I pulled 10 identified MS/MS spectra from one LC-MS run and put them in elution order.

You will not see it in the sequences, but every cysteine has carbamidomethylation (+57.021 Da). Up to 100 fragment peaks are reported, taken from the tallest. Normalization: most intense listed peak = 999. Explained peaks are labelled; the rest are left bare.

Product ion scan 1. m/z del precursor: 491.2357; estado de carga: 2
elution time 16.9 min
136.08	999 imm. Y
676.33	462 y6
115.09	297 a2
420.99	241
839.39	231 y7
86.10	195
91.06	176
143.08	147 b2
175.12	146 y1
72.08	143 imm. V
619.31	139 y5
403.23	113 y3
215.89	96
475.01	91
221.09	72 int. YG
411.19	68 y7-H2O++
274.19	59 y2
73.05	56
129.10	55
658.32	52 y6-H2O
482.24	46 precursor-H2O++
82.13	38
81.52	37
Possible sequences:
- AAYGTDEVR 99%
Monoisotopic mass: 980.4563 Da | Error: +0.5 ppm | Share of listed intensity explained: 75% | Stretches of unproven order: T5-D6

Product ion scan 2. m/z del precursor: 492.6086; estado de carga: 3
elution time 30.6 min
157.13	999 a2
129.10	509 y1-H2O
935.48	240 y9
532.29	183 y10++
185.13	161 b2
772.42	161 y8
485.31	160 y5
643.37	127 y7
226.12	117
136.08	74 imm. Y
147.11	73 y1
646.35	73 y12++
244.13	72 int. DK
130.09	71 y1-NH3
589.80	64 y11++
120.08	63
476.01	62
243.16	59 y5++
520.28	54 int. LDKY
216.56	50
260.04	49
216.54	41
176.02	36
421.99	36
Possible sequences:
- AILDKYEGTPAAVK 99%
Monoisotopic mass: 1474.8031 Da | Error: +0.6 ppm | Share of listed intensity explained: 87% | Stretches of unproven order: A1-I2, G8-T9, P10-V13

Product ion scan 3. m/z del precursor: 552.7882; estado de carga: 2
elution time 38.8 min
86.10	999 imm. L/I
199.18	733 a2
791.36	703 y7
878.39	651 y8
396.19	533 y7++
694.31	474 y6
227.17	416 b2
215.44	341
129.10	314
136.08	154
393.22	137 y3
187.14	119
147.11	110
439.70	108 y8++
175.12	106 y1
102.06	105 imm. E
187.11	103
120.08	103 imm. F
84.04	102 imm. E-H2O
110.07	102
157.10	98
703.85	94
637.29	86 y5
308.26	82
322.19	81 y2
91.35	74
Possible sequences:
- LLSPGEDAFR 99%
Monoisotopic mass: 1103.5611 Da | Error: +0.7 ppm | Share of listed intensity explained: 77% | Stretches of unproven order: E6-D7

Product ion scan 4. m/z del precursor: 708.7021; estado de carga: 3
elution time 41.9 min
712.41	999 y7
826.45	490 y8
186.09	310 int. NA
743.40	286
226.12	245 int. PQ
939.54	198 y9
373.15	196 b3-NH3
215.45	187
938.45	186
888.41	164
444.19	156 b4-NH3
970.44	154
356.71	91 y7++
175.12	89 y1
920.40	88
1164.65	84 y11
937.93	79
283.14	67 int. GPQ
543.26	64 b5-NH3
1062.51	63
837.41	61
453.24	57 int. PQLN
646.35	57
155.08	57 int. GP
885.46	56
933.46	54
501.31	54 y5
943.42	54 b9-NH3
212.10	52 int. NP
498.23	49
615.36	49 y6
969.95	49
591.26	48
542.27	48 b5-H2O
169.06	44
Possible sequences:
- QFNAVQNTGPQLNPNGGVIR 90%
Monoisotopic mass: 2123.0872 Da | Error: -1.3 ppm | Share of listed intensity explained: 67% | Stretches of unproven order: Q1-G9, P10-Q11, G16-I19

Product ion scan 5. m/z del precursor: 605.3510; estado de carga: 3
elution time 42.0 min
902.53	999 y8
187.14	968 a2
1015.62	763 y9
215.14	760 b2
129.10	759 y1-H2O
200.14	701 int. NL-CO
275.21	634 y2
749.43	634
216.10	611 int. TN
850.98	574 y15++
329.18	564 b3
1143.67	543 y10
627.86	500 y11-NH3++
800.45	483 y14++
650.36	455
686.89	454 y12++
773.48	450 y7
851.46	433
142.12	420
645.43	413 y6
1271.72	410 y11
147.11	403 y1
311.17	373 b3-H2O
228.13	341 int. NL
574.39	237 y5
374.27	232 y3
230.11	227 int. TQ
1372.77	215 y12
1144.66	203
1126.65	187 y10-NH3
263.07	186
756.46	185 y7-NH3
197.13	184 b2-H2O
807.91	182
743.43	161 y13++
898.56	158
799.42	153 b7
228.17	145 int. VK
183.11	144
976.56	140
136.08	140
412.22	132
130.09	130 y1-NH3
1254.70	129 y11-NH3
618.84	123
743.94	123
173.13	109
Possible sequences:
- ITNLTQQLEQASIVKK 99%
Monoisotopic mass: 1813.0309 Da | Error: +0.1 ppm | Share of listed intensity explained: 80% | Stretches of unproven order: S12-I13

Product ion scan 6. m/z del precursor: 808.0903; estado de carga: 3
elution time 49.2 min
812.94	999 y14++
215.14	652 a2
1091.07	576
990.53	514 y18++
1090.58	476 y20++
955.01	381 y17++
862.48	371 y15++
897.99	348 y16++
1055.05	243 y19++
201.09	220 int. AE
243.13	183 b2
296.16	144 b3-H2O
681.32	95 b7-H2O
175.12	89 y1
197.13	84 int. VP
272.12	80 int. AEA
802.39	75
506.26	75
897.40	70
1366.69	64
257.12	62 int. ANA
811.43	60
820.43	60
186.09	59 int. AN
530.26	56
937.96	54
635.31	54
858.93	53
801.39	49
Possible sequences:
- EIAEANAVPLSELRDPQTLAER 90%
Monoisotopic mass: 2421.2500 Da | Error: -0.4 ppm | Share of listed intensity explained: 80% | Stretches of unproven order: E1-I2, P9-E21

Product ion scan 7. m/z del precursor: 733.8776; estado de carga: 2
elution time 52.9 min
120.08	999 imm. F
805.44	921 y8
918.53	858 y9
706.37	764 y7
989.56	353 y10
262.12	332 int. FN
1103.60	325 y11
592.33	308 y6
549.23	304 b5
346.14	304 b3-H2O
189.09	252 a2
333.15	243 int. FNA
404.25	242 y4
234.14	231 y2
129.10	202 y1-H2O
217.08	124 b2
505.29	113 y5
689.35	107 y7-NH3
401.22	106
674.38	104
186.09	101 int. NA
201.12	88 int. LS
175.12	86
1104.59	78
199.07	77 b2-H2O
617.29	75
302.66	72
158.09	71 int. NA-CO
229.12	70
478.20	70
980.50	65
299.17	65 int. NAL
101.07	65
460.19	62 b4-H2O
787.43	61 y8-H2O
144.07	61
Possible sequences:
- DTFNALVNSTGLSK 99%
Monoisotopic mass: 1465.7413 Da | Error: -0.4 ppm | Share of listed intensity explained: 90% | Stretches of unproven order: D1-T2, G11-L12, S13-K14

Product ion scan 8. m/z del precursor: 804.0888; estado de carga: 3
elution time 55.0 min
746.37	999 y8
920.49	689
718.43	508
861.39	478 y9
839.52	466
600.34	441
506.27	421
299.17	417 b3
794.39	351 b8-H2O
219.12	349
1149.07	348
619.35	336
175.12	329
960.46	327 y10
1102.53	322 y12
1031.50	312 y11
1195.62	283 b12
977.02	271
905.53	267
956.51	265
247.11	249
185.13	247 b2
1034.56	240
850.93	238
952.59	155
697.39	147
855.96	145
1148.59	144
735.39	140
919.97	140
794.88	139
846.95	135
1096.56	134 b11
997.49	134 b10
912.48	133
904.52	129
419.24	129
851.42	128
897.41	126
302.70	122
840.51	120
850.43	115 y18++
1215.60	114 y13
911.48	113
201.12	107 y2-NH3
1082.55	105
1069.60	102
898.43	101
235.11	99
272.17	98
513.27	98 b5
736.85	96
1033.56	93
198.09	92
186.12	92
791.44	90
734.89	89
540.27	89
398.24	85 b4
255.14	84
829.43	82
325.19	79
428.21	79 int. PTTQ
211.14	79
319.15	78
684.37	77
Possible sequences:
- AINVDPTTQGVVIAAVDPSSDAAAK 99%
Monoisotopic mass: 2409.2387 Da | Error: +2.4 ppm | Share of listed intensity explained: 33% | Stretches of unproven order: A1-I2, P6-T7, T8-G10, P18-K25

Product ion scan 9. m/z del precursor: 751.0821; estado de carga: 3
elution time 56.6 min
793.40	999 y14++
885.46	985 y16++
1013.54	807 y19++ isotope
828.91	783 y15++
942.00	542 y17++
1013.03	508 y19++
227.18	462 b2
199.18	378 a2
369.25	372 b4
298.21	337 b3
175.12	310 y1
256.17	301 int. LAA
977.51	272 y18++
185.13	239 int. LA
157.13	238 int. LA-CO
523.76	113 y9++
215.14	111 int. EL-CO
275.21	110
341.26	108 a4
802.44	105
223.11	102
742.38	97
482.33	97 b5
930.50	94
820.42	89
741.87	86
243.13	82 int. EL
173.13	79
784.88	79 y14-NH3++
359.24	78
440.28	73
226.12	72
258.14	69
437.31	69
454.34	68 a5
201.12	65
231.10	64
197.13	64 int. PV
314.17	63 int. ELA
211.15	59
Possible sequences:
- LLAALLAPVEVDEGDRELATR 90%
Monoisotopic mass: 2250.2220 Da | Error: +1.1 ppm | Share of listed intensity explained: 86% | Stretches of unproven order: P8-D12, E13-T20

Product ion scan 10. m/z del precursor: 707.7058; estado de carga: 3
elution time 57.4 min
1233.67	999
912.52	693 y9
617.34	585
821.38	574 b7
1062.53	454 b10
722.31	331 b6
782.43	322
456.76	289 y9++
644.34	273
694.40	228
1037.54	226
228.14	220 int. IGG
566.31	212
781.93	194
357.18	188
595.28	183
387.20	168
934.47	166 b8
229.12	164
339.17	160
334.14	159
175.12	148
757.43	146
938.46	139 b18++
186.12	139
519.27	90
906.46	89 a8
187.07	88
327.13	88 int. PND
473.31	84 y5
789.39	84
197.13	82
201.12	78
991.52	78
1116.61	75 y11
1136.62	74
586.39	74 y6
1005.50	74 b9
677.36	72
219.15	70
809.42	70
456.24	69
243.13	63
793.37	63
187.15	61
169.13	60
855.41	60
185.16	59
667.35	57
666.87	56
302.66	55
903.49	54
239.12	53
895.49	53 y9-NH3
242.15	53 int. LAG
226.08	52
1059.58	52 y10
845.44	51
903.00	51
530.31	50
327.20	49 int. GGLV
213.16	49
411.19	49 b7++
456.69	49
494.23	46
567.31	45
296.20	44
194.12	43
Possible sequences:
- DRYSAEVLAGFPNDIGGLVK 90%
Monoisotopic mass: 2120.0902 Da | Error: +2.5 ppm | Share of listed intensity explained: 36% | Stretches of unproven order: D1-E6, P12-D14, G16-L18, V19-K20

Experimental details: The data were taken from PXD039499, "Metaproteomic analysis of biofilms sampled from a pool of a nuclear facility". Proteins were subjected to digestion with trypsin. The mass spectrometer was Q Exactive HF.